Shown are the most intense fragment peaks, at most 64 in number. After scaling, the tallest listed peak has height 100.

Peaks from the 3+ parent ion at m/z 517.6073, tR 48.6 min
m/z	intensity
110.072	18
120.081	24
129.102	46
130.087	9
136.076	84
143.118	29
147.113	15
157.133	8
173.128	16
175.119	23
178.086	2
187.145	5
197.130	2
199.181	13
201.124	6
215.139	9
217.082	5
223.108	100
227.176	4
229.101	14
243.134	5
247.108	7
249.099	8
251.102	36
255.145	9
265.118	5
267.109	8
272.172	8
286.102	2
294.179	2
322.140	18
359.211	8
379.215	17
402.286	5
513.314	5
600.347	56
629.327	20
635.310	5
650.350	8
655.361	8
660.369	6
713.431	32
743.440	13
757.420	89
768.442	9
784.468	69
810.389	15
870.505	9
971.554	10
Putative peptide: LSSEYTLPEEVRK (prob. 0.99)
Modified residues: none | Formula: C68H111N17O24 | Calculated monoisotopic mass: 1549.7988 Da | Precursor error: +0.8 ppm | Intensity explained: 34% | Bond coverage: 7 of 12 | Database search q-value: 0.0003 | Source protein: Calcium-transporting ATPase 1 (ACA1, Q37145) | Protein's organism: Arabidopsis thaliana
Matched peaks:
129.102: y1-H2O
130.087: y1-NH3
136.076: Imm-Y
147.113: y1
173.128: a2
201.124: b2
379.215: y6++
402.286: y3
513.314: y4-H2O
660.369: y5
757.420: y6
870.505: y7
971.554: y8
Probably co-isolated: SYAISQLPR (2+, m/z 517.79): y1 175.119, b2 251.102, y2 272.172, b3 322.140, y5 600.347, y6 713.431, y7 784.468

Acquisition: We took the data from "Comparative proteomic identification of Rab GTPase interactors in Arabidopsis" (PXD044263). The sample was sourced from Arabidopsis thaliana. The sample: strain: Col-0; material: roots; treatment: naphthyl acetic acid; dose: 5 µM; time: 3 days after treatment (17 days growth); medium: 0.3x Murashige and Skoog, 1% sucrose, liquid; extract: anti-GFP co-immunoprecipitation of crosslinked microsomes. Proteolytic enzyme: trypsin. Mass spectrometer used: Q Exactive.